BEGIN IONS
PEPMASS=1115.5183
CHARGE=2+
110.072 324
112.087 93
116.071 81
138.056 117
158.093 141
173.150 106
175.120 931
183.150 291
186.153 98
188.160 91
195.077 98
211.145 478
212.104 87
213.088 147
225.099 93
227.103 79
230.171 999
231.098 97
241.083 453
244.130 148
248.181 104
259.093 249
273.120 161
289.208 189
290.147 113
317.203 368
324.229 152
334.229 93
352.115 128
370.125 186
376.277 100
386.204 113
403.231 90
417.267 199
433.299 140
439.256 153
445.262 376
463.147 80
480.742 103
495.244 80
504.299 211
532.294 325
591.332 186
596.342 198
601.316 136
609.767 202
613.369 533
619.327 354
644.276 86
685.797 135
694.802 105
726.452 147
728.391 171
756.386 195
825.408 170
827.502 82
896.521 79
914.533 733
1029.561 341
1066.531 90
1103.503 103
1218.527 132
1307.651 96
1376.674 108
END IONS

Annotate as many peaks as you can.
175.120 = y1, 290.147 = y2, 403.231 = y3, 613.369 = y5, 726.452 = y6, 827.502 = y7, 914.533 = y8, 1029.561 = y9, 1307.651 = y11, 317.203 = b1, 445.262 = b2, 532.294 = b3, 619.327 = b4, 756.386 = b5, 158.093 = y1-NH3, 273.120 = y2-NH3, 386.204 = y3-NH3, 596.342 = y5-NH3, 896.521 = y8-H2O, 1376.674 = y12-H3PO4, 601.316 = b4-H2O, 825.408 = b6-H3PO4, 1103.503 = b8-H3PO4, 1218.527 = b9-H3PO4, 609.767 = b9-H3PO4(2+), 289.208 = a1, 417.267 = a2, 504.299 = a3, 591.332 = a4, 728.391 = a5, 1066.531 = p-H3PO4(2+), 183.150 = LP-CO internal, 211.145 = LP internal, 225.099 = SH internal, 324.229 = LPL internal, 439.256 = PLID internal, 110.072 = immonium H, 112.087 = immonium R-NH3, 230.171 = whole tag

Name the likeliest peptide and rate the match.
  [+229.1629]-SQSSHS[+79.9663]YDDSTLPLIDR (prob. 99%)

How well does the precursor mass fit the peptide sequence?
The m/z calculates to 1115.5150, so the error is +3.0 ppm.

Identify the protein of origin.
Catenin delta-1 (Ctnnd1, P30999), residues 859 to 875.

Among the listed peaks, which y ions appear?
y1, y2, y3, y5, y6, y7, y8, y9 and y11.

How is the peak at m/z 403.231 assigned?
Ion: y3. m/z: 403.231. Corresponds to the last 3 residues (IDR), charge 1+.